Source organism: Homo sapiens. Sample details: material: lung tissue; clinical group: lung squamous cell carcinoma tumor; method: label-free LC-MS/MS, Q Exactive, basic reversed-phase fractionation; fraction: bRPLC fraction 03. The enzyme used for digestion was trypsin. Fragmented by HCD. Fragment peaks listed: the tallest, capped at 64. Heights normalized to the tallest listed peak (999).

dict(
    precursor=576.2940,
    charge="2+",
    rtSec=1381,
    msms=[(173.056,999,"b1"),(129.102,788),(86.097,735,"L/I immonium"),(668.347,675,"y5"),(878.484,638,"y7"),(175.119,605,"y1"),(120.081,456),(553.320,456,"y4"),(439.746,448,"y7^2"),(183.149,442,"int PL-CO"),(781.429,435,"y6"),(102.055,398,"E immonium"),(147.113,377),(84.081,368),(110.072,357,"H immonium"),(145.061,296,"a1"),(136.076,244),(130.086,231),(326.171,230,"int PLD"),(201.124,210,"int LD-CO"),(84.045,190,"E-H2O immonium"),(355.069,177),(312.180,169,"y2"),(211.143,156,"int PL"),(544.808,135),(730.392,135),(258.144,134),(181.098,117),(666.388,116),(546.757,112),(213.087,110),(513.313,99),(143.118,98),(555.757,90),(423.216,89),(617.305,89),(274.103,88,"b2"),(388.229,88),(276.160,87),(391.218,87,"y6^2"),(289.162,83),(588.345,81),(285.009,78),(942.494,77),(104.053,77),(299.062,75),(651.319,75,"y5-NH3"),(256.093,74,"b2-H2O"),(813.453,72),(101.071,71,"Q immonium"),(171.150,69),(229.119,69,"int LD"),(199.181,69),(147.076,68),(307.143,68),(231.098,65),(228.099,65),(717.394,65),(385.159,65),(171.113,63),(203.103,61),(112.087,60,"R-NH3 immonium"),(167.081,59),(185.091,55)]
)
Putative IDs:
- (+43.01)-ETPLDLQHR (0.99)
Calculated mass: 1150.5731 Da | Share of listed intensity explained: 59% | Backbone bonds with an ion: 7 of 8 | Protein match: Chitobiosyldiphosphodolichol beta-mannosyltransferase (ALG1, Q9BT22) | Position in protein: 224-232 | Precursor neutral mass: 1150.573 Da